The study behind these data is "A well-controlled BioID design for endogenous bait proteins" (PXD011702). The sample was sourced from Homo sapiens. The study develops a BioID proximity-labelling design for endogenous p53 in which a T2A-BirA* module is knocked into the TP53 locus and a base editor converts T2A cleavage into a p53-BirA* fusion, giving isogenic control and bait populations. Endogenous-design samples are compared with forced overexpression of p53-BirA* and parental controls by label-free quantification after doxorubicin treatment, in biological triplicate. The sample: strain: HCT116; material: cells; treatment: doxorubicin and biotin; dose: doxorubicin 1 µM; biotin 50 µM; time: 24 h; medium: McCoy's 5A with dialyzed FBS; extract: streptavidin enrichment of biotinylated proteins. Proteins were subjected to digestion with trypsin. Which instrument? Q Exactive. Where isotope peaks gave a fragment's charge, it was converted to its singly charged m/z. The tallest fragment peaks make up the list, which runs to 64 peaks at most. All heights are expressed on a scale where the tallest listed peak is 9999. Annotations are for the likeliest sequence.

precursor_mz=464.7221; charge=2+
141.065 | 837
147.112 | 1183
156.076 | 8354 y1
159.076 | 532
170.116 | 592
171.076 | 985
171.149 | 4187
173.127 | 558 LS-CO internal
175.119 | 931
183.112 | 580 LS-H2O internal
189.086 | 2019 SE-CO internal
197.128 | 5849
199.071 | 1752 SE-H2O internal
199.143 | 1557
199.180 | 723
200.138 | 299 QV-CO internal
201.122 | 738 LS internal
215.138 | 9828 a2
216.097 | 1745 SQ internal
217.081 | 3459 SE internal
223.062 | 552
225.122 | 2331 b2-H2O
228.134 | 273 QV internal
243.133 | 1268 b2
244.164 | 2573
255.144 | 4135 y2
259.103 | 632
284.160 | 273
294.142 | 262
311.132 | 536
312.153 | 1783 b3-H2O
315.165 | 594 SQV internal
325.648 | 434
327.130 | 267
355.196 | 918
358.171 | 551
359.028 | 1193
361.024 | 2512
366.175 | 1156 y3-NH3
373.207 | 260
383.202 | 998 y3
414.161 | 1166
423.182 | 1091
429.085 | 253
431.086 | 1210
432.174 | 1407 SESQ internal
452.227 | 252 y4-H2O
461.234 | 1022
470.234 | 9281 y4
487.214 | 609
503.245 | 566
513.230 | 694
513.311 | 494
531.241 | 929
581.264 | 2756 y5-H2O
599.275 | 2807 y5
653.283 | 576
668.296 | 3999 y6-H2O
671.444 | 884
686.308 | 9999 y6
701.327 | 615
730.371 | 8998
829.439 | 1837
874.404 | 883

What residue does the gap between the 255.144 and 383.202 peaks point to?
Here the gap is 128.058, a match for glutamine (Q) with its residue mass of 128.059.

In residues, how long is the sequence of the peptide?
Peptide length = 8 residues.

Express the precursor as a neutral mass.
The neutral mass is 927.430 Da, from (m/z − 1.00728) × 2.

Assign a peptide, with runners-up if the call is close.
ELSESQVH - high, 99%

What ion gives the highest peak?
For m/z 686.308, the assignment is y6: the last 6 residues (SESQVH), charge 1+.